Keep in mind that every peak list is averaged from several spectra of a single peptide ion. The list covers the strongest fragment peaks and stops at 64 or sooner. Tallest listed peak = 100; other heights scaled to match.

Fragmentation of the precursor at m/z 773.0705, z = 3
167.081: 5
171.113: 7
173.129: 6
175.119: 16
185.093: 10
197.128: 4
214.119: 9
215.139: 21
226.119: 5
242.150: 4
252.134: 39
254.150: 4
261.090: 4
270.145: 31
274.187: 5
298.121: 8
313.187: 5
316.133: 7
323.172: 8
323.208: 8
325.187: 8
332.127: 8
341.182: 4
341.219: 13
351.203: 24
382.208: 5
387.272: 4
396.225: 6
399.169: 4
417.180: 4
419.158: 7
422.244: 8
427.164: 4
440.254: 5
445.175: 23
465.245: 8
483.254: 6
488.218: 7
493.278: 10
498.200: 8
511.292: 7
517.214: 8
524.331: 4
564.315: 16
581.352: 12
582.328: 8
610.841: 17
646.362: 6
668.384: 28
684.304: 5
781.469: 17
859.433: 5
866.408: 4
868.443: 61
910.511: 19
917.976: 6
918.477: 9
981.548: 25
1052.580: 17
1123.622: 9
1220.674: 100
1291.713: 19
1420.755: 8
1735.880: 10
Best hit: AAAPATVPSMEAPAAAEISGHIVR
ID confidence: near certain, 99%
Modifications: none
Formula: C100H165N29O32S
Bond coverage: 18 of 23
Source protein: Biotin carboxyl carrier protein of acetyl-CoA carboxylase (accB, P0ABD8)
Residues: 61-84
Order taken from the database: P4-A5, P8-M10
Ions assigned: 175.119 = y1+ | 274.187 = y2+ | 387.272 = y3+ | 524.331 = y4+ | 581.352 = y5+ | 668.384 = y6+ | 781.469 = y7+ | 910.511 = y8+ | 981.548 = y9+ | 1052.580 = y10+ | 1123.622 = y11+ | 1220.674 = y12+ | 610.841 = y12++ | 1291.713 = y13+ | 646.362 = y13++ | 1420.755 = y14+ | 1735.880 = y17+ | 868.443 = y17++ | 917.976 = y18++ | 214.119 = b3+ | 382.208 = b5+ | 483.254 = b6+ | 582.328 = b7+ | 859.433 = y17-H2O++ | 465.245 = b6-H2O+ | 564.315 = b7-H2O+ | 167.081 = int(PS-H2O) | 185.093 = int(PS) | 197.128 = int(VP) | 252.134 = int(PAT-H2O) | 261.090 = int(ME) | 270.145 = int(PAT) | 298.121 = int(PSM-H2O) | 316.133 = int(PSM) | 332.127 = int(MEA) | 341.182 = int(APAT) | 419.158 = int(SMEA) | 445.175 = int(PSME) | 918.477 = y18++ iso1

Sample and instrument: Taxonomy: Escherichia coli. Fragmentation was carried out by HCD.